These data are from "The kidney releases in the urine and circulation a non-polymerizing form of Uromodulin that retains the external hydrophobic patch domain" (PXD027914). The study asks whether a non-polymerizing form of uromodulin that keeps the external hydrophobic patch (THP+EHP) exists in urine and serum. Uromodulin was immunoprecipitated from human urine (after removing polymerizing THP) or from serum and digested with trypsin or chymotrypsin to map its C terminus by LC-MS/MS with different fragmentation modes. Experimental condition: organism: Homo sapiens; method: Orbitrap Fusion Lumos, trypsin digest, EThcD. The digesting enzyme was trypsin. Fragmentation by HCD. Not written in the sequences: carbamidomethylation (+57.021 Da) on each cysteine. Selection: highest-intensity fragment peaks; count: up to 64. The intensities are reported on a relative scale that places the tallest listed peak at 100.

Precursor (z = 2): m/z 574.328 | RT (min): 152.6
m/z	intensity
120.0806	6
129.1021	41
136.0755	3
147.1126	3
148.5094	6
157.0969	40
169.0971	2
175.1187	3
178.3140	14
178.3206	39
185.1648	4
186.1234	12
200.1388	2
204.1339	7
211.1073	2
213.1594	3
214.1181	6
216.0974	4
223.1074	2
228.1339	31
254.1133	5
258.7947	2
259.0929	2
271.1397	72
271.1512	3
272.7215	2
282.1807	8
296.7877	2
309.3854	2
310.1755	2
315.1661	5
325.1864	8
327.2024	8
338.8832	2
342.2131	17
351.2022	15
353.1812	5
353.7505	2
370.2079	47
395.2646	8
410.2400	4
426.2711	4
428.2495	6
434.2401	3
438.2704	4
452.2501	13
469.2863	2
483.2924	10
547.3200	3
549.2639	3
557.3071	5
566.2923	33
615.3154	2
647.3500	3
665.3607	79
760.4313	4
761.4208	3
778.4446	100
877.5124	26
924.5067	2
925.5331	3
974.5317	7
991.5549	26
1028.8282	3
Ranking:
  (carb)-LNVLVNTFGK (confidence 85%)
PTMs: carbamylation on the N-terminus
Theoretical neutral mass: 1146.6397 Da
Explained intensity: 78%
Cleavages seen: 9 of 9
Residues the ladder does not order: none
Matched peaks:
120.0806,imm. F
129.1021,a_1
147.1126,y_1
157.0969,b_1
185.1648,internal VL-CO
186.1234,y_2-H2O
204.1339,y_2
213.1594,internal VL
214.1181,internal NV
216.0974,internal NT
254.1133,b_2-NH3
271.1397,b_2
315.1661,internal VNT
327.2024,internal NVL
342.2131,a_3
351.2022,y_3
353.1812,b_3-NH3
370.2079,b_3
426.2711,internal NVLV
428.2495,internal LVNT
434.2401,y_4-H2O
452.2501,y_4
483.2924,b_4
549.2639,y_5-NH3
566.2923,y_5
647.3500,y_6-H2O
665.3607,y_6
760.4313,y_7-H2O
761.4208,y_7-NH3
778.4446,y_7
877.5124,y_8
974.5317,y_9-NH3
991.5549,y_9